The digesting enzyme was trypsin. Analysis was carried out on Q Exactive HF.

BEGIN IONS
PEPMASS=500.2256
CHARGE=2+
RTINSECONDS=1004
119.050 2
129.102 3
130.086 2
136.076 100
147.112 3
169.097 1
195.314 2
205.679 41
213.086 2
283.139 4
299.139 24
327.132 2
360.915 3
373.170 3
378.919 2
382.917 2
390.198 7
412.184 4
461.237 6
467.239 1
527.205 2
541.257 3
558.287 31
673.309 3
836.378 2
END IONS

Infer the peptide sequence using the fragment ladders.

In neutral form, the 2+ precursor at m/z 500.2256 has a mass of 998.437 Da.

The y-ion series, read from the C-terminus, with a start of 19.018 (water plus a proton):
y1 147.112: +128.094 = K
y3 390.198: +243.086 = a gap that may be D + Q, or E + N, or G + W (this step gives no order)
y4 461.237: +71.039 = A
y5 558.287: +97.050 = P
y6 673.309: +115.022 = D
y7 836.378: +163.069 = Y
Delta (MH+ - last y): 163.07 = Y

So far the sequence reads YYDPA[243.086 Da]K, with masses in place of the unread parts.

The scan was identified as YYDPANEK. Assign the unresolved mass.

243.086: NE, 243.086 by calculation
The whole peptide comes to 998.435 Da, against 998.437 measured.

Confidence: 99%
Marked peaks: y1 at 147.112 | y3 at 390.198 | y4 at 461.237 | y5 at 558.287 | y6 at 673.309 | y7 at 836.378 | b2 at 327.132 | y1-H2O at 129.102 | y1-NH3 at 130.086 | y3-NH3 at 373.170 | y5-NH3 at 541.257 | a2 at 299.139 | PA internal at 169.097 | DP internal at 213.086 | PAN internal at 283.139 | PANE internal at 412.184 | Y immonium at 136.076